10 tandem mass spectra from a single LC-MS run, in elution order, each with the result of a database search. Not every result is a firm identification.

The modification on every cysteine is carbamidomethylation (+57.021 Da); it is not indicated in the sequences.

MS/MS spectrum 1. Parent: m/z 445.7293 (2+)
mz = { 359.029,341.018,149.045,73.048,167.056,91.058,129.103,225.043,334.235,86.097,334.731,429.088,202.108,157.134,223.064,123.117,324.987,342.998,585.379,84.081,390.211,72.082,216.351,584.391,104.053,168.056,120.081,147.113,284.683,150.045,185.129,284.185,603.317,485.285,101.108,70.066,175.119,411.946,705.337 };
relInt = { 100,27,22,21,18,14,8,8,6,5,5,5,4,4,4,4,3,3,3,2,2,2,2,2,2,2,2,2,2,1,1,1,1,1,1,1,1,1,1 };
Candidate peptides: {"GVMNVGTGR": 0.90}
Calculated monoisotopic mass: 889.4440 Da
Precursor mass error: +0.1 ppm
Share of listed intensity explained: 6%
Source protein: Lipoprotein (Esi_0202_0039, D8LI59)
Order not fixed by the main ion series: G1-M3, N4-V5, G6-G8
Labelled peaks: 72.082 [imm(V)], 104.053 [imm(M)], 129.103 [a2], 175.119 [y1], 390.211 [y4], 603.317 [y6]

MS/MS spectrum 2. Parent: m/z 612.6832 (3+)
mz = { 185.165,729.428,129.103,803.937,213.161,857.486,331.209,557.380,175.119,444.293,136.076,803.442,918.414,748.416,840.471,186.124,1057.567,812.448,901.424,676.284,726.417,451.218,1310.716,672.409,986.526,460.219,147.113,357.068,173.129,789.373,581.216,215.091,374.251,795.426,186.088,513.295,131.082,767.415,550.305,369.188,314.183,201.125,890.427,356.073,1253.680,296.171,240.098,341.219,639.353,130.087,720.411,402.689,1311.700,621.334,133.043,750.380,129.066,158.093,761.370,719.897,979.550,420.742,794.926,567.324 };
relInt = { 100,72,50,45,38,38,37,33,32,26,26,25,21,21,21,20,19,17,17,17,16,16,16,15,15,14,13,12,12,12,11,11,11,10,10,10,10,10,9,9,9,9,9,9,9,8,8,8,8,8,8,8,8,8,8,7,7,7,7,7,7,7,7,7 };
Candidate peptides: {"LVQGKGPVAEQGDLIGVR": 0.99}
Calculated monoisotopic mass: 1835.0265 Da
Precursor mass error: +0.7 ppm
Share of listed intensity explained: 55%
Source protein: peptidylprolyl isomerase (Esi_0187_0002, D7FP62)
Order not fixed by the main ion series: L1-V2, G4-K5, P7-V8, G16-V17
Labelled peaks: 158.093 [y1-NH3], 175.119 [y1], 185.165 [a2], 186.088 [internal-QG], 186.124 [internal-GK], 213.161 [b2], 314.183 [y3-NH3], 331.209 [y3], 341.219 [b3], 444.293 [y4], 557.380 [y5], 672.409 [y6], 729.428 [y7], 748.416 [y15^2+], 803.442 [y16-H2O^2+], 803.937 [y16-NH3^2+], 812.448 [y16^2+], 857.486 [y8], 986.526 [y9], 1057.567 [y10], 1253.680 [y12], 1310.716 [y13]

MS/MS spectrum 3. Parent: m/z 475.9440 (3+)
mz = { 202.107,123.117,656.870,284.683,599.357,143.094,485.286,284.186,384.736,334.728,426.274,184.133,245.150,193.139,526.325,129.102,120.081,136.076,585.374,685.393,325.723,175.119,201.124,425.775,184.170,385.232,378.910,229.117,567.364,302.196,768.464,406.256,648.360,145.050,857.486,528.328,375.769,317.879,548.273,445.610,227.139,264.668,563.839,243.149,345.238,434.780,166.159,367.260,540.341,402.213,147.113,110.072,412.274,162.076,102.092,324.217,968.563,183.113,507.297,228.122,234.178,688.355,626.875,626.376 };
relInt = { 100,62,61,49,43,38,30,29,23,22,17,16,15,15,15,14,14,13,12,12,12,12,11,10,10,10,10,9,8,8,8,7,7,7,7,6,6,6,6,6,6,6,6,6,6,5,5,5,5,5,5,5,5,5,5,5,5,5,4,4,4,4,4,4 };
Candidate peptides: {"IDALRPLVNSTAR": 0.99}
Calculated monoisotopic mass: 1424.8100 Da
Precursor mass error: +0.1 ppm
Share of listed intensity explained: 19%
Source protein: RpsO (Esi_0206_0030, D8LI83)
Order not fixed by the main ion series: P6-V8, N9-A12
Labelled peaks: 175.119 [y1], 201.124 [a2], 229.117 [b2], 507.297 [y9^2+], 548.273 [y5], 563.839 [y10^2+], 599.357 [y11^2+], 648.360 [y12-NH3^2+], 656.870 [y12^2+], 857.486 [y8]

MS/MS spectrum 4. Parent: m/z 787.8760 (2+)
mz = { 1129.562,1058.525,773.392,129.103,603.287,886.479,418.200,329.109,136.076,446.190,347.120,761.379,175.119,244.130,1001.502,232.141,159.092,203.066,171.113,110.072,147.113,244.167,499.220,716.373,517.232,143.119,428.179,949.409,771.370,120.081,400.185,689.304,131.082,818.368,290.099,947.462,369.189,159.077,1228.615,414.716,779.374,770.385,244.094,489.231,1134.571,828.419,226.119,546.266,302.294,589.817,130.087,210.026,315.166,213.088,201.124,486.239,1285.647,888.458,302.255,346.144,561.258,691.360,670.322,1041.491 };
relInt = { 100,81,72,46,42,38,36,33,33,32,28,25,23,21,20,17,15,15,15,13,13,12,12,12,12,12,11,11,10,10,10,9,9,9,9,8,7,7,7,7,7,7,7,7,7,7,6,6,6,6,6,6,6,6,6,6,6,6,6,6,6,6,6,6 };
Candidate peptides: {"SDSGVAGDIGLGQGEGR": 0.99}
Calculated monoisotopic mass: 1573.7332 Da
Precursor mass error: +2.7 ppm
Share of listed intensity explained: 65%
Source protein: Light harvesting complex protein (LHCP31, D7FUR2)
Order not fixed by the main ion series: S1-D2, G14-E15
Labelled peaks: 143.119 [internal-VA-CO], 171.113 [internal-VA], 175.119 [y1], 203.066 [b2], 226.119 [internal-SGV-H2O], 232.141 [y2], 244.094 [internal-AGD], 244.130 [internal-SGV], 290.099 [b3], 315.166 [internal-SGVA], 329.109 [b4-H2O], 347.120 [b4], 418.200 [y4], 428.179 [b5-H2O], 446.190 [b5], 489.231 [a6], 499.220 [b6-H2O], 517.232 [b6], 546.266 [y5], 603.287 [y6], 716.373 [y7], 773.392 [y8], 886.479 [y9], 1001.502 [y10], 1041.491 [y11-NH3], 1058.525 [y11], 1129.562 [y12], 1285.647 [y14]

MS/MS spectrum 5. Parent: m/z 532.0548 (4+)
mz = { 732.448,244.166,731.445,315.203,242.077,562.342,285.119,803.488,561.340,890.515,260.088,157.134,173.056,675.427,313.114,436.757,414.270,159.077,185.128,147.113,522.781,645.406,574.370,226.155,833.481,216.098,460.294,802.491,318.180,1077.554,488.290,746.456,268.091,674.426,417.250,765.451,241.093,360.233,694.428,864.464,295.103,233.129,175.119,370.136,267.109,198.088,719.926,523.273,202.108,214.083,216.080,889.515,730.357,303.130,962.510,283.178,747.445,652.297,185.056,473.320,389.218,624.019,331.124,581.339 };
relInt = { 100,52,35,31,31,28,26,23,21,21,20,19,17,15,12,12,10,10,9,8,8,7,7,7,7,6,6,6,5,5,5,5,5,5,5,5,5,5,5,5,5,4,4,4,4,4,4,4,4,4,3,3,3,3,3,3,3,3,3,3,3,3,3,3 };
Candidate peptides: {"AIAGPGKGILAVDESTATIGKR": 0.90}
Calculated monoisotopic mass: 2124.1903 Da
Precursor mass error: -0.1 ppm
Share of listed intensity explained: 14%
Source protein: Fructose-bisphosphate aldolase (FBA1, D7FNZ9)
Order not fixed by the main ion series: A1-I2, G4-I9, L10-V12, G20-K21
Labelled peaks: 157.134 [a2], 175.119 [y1], 185.128 [b2], 318.180 [b8-NH3^2+], 360.233 [y3], 417.250 [y8^2+], 473.320 [y4], 574.370 [y5], 624.019 [y19^3+], 645.406 [y6], 746.456 [y7], 747.445 [b9-H2O], 765.451 [b9], 833.481 [y8], 962.510 [y9], 1077.554 [y10]
Probably mixed in: GDSAGLFVAPK/2 at m/z 531.29, with 147.113 [y1], 173.056 [b2], 244.166 [y2], 260.088 [b3], 315.203 [y3], 331.124 [b4], 414.270 [y4], 561.340 [y5], 674.426 [y6], 731.445 [y7], 889.515 [y9]

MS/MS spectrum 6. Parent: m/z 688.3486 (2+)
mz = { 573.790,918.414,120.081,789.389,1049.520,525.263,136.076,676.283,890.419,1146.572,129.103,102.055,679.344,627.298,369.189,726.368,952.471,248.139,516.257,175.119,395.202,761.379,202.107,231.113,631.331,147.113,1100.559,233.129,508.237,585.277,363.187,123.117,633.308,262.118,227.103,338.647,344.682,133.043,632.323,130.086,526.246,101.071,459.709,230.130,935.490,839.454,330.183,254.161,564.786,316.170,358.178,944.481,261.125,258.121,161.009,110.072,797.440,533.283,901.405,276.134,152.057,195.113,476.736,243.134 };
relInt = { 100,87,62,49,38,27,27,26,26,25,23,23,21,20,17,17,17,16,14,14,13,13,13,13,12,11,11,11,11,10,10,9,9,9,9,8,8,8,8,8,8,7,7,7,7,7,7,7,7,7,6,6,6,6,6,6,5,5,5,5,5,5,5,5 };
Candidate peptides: {"QFFNLVTYSEK": 0.99}
Calculated monoisotopic mass: 1374.6820 Da
Precursor mass error: +0.5 ppm
Share of listed intensity explained: 31%
Source protein: Acetolactate synthase (ilvB, A0A6G6D7I7)
Order not fixed by the main ion series: Q1-F2, F3-N4, S9-E10
Labelled peaks: 101.071 [a1], 102.055 [imm(E)], 120.081 [imm(F)], 129.103 [y1-H2O], 130.086 [y1-NH3], 136.076 [imm(Y)], 147.113 [y1], 248.139 [a2], 258.121 [b2-H2O], 276.134 [b2], 363.187 [y3], 508.237 [y4-H2O], 526.246 [y4], 627.298 [y5], 632.323 [b5-H2O], 633.308 [b5-NH3], 679.344 [parent-H2O^2+], 726.368 [y6], 839.454 [y7], 935.490 [y8-H2O]

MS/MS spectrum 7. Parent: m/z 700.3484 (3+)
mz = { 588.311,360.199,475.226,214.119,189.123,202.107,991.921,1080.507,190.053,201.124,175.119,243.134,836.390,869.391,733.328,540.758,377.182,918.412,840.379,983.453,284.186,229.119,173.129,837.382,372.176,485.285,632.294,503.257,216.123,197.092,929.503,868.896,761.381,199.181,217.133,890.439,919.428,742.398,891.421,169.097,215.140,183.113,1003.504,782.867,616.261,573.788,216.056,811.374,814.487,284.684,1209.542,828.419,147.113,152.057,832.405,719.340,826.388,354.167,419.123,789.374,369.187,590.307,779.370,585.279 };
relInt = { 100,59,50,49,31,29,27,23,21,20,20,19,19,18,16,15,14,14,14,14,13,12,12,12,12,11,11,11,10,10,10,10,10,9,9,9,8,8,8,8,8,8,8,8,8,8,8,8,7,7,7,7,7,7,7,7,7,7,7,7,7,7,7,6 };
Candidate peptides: {"VNYSGTNTANFKLEELEVA": 0.60}
Labelled peaks: 189.123 [y2], 197.092 [b2-NH3], 214.119 [b2], 377.182 [b3], 761.381 [b14-H2O^2+], 826.388 [b15-NH3^2+], 837.382 [b8]
Probably mixed in: YDTVHGKYDGTVEVDGMDLILDGQR/4 at m/z 699.83, with 175.119 [y1], 360.199 [y3], 475.226 [y4], 588.311 [y5], 929.503 [y8]

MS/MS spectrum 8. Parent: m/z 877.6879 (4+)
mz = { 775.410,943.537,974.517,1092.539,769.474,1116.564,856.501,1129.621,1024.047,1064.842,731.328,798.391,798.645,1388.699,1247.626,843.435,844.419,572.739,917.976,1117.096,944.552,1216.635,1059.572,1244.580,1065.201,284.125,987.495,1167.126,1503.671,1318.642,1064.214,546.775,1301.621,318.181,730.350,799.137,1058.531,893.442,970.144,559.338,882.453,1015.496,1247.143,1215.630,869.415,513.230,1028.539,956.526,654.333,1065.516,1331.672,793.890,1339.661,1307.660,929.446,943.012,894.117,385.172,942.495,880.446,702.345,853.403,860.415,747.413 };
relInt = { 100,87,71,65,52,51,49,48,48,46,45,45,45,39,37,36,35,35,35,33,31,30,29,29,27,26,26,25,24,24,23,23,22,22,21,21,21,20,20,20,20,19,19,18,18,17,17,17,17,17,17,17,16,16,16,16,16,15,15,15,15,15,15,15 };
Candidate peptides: {"FGLPDATGAGGACTNAVLANVKDSKPDSWM(ox)SLLK": 0.90}
Calculated monoisotopic mass: 3506.7174 Da
Precursor mass error: +1.5 ppm
Share of listed intensity explained: 42%
Source protein: Metacaspase (Esi_0024_0077, D8LJ59)
Order not fixed by the main ion series: F1-L3, P4-T7, G8-A9, G10-A12, T14-N15, N20-D23, S24-K25, P26-D27, S28-K34
Labelled peaks: 284.125 [internal-PDA], 318.181 [b3], 385.172 [internal-PDAT], 513.230 [internal-PDATGA], 546.775 [y9^2+], 654.333 [y11^2+], 702.345 [b7], 775.410 [y6-H2O], 798.391 [y31^4+], 798.645 [y31^4+ isotope], 869.415 [b10-H2O], 880.446 [y7], 882.453 [y15^2+], 893.442 [y25^3+], 917.976 [y16^2+], 974.517 [y17^2+], 987.495 [a12], 1015.496 [b12], 1024.047 [y18^2+], 1028.539 [y9-CH4SO], 1059.572 [y19^2+], 1092.539 [y9], 1167.126 [y21^2+], 1247.143 [y22^2+], 1307.660 [y11], 1339.661 [y25^2+]

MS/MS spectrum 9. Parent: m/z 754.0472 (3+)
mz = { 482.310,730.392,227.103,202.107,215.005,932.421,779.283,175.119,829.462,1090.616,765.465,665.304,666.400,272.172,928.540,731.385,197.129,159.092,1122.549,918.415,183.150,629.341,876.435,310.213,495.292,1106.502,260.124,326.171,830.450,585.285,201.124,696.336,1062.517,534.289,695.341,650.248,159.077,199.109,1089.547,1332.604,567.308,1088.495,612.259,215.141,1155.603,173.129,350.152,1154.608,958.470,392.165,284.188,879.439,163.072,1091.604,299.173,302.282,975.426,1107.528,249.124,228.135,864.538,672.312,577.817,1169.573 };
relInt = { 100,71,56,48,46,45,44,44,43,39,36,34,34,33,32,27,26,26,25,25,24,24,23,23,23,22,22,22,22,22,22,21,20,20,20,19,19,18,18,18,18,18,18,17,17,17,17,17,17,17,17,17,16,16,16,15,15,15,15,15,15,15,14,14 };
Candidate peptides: {"ITLPFM(ox)EEEPEVVTM(ox)PIPR": 0.99}
Calculated monoisotopic mass: 2259.1167 Da
Precursor mass error: +1.4 ppm
Share of listed intensity explained: 33%
Source protein: Alb3 homolog, thylakoidal inner membrane insertase (Alb3, D8LUC7)
Order not fixed by the main ion series: I1-T2, L3-E9, P10-E11, P16-I17
Labelled peaks: 175.119 [y1], 197.129 [b2-H2O], 215.141 [b2], 272.172 [y2], 310.213 [b3-H2O], 326.171 [internal-PEV], 392.165 [internal-PFM(ox)], 482.310 [y4], 577.817 [y10^2+], 629.341 [y5], 650.248 [internal-PFM(ox)EE], 730.392 [y6], 765.465 [y7-CH4SO], 829.462 [y7], 1088.495 [b9-H2O], 1106.502 [b9], 1332.604 [b11]

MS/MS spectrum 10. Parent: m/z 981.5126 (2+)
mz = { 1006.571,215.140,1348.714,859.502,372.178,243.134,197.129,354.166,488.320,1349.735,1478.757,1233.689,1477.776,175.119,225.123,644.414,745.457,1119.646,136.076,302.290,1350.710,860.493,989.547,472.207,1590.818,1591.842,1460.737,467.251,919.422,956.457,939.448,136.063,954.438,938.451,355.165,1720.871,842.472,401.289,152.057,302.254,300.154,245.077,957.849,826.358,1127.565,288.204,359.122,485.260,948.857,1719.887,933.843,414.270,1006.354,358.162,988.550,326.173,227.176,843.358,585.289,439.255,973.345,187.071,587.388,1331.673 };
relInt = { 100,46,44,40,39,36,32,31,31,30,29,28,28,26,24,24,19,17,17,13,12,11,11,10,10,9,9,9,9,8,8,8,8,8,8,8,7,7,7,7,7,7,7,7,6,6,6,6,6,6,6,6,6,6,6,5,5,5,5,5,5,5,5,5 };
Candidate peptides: {"EIELEDNIFNTGVSLIR": 0.99}
Calculated monoisotopic mass: 1961.0106 Da
Precursor mass error: +0.0 ppm
Share of listed intensity explained: 70%
Source protein: Chaperonin GroEL, chloroplastic (groEL, D1J773)
Order not fixed by the main ion series: E1-I2
Labelled peaks: 175.119 [y1], 215.140 [a2], 225.123 [b2-H2O], 227.176 [internal-LI], 243.134 [b2], 245.077 [internal-ED], 288.204 [y2], 354.166 [b3-H2O], 358.162 [internal-LED], 359.122 [internal-EDN], 372.178 [b3], 401.289 [y3], 467.251 [b4-H2O], 472.207 [internal-LEDN], 485.260 [b4], 488.320 [y4], 587.388 [y5], 644.414 [y6], 745.457 [y7], 826.358 [b7-NH3], 842.472 [y8-NH3], 843.358 [b7], 859.502 [y8], 938.451 [b8-H2O], 939.448 [b8-NH3], 956.457 [b8], 988.550 [y9-H2O], 989.547 [y9-NH3], 1006.571 [y9], 1119.646 [y10], 1233.689 [y11], 1331.673 [y12-NH3], 1348.714 [y12], 1460.737 [y13-NH3], 1477.776 [y13], 1719.887 [y15]

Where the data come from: This one is from Ectocarpus siliculosus. Conditions of this sample: strain: Ec32; material: histones from isolated nuclei; extract: acid-extracted histones, SDS-PAGE gel band, protease digest. Digestion protease: trypsin. Instrument = Q Exactive HF-X; fragmentation = HCD.